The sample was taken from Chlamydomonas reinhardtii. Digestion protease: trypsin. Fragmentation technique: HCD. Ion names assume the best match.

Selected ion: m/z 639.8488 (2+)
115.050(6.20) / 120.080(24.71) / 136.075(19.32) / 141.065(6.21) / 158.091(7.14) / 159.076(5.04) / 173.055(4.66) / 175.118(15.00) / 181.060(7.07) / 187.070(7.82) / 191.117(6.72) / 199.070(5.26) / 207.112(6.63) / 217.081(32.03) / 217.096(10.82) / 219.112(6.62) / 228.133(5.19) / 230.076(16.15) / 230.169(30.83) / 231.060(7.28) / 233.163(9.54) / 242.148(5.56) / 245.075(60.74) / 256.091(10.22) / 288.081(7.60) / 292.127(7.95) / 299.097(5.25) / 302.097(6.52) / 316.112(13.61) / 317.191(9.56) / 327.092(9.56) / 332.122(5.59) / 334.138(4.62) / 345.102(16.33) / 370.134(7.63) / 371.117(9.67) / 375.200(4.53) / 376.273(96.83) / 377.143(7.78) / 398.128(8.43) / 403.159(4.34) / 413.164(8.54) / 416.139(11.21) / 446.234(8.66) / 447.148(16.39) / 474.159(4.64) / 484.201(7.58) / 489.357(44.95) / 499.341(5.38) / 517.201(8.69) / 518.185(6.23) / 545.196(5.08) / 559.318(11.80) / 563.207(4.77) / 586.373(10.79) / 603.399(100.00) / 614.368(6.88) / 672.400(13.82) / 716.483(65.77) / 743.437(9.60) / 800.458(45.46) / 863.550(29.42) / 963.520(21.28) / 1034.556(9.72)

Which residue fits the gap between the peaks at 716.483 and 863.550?
Measured gap 147.067 versus residue mass 147.068: a match to phenylalanine (F).

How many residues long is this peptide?
It has 10 residues.

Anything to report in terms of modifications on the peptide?
Yes, specifically a TMT 6/10/11-plex tag on K10.

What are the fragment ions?
b2	115.05
imm. F	120.08
internal DA-CO	159.08
internal GD	173.06
internal DA	187.07
internal AF-CO	191.12
internal AF	219.11
internal IN	228.13
b3	230.08
tag ion	230.17
internal DD	231.06
internal GDD	288.08
internal DDA	302.10
b4-H2O	327.09
internal DAF	334.14
b4	345.10
internal FIN	375.20
y1	376.27
b5-H2O	398.13
b5	416.14
y2	489.36
b6-H2O	545.20
b6	563.21
y3-NH3	586.37
y3	603.40
y4	716.48
y5	863.55

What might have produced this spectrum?
GGDDAFINIK(tmt)
Posterior probability: 99%
Alternatives: none